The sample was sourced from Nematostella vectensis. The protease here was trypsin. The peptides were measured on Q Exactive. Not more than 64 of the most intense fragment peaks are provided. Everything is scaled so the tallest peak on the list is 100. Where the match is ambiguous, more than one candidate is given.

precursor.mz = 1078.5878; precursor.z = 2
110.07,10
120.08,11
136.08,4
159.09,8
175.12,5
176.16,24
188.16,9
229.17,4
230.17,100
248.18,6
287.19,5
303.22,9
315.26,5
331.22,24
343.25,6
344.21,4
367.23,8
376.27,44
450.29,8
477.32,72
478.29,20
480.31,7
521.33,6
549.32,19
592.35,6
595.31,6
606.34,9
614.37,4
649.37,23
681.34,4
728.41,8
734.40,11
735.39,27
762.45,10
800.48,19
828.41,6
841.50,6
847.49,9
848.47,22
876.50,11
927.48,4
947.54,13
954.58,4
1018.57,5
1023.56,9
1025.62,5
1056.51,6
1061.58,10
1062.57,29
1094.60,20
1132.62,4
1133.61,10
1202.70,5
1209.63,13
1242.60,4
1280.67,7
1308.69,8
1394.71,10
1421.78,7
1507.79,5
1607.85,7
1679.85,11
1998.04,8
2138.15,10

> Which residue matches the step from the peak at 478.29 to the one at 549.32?
Measured gap 71.03 versus residue mass 71.04: a match to alanine (A).

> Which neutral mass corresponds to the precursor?
It comes to 2155.161 Da, via (m/z − 1.00728) × 2.

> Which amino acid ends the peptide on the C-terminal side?
K (lysine).

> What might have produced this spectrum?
{"[+229.1629]-TFAGQ[+0.9840]LVDAFNIGDTK[+229.1629]": "99%"}

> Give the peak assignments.
376.27 = y(1) | 477.32 = y(2) | 592.35 = y(3) | 649.37 = y(4) | 762.45 = y(5) | 876.50 = y(6) | 1023.56 = y(7) | 1094.60 = y(8) | 1209.63 = y(9) | 1308.69 = y(10) | 1421.78 = y(11) | 1607.85 = y(13) | 331.22 = b(1) | 478.29 = b(2) | 549.32 = b(3) | 606.34 = b(4) | 735.39 = b(5) | 848.47 = b(6) | 947.54 = b(7) | 1062.57 = b(8) | 1133.61 = b(9) | 1280.67 = b(10) | 1394.71 = b(11) | 1507.79 = b(12) | 1679.85 = b(14) | 303.22 = a(1) | 450.29 = a(2) | 521.33 = a(3) | 120.08 = imm F | 230.17 = intact tag

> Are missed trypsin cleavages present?
Missed sites: 0.

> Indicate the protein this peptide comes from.
VWFA domain-containing protein (NEMVEDRAFT_v1g226014, A8DWJ1), residues 69 to 84; it is shared, with other genes numbering 1.

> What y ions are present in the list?
y1, y2, y3, y4, y5, y6, y7, y8, y9, y10, y11 and y13.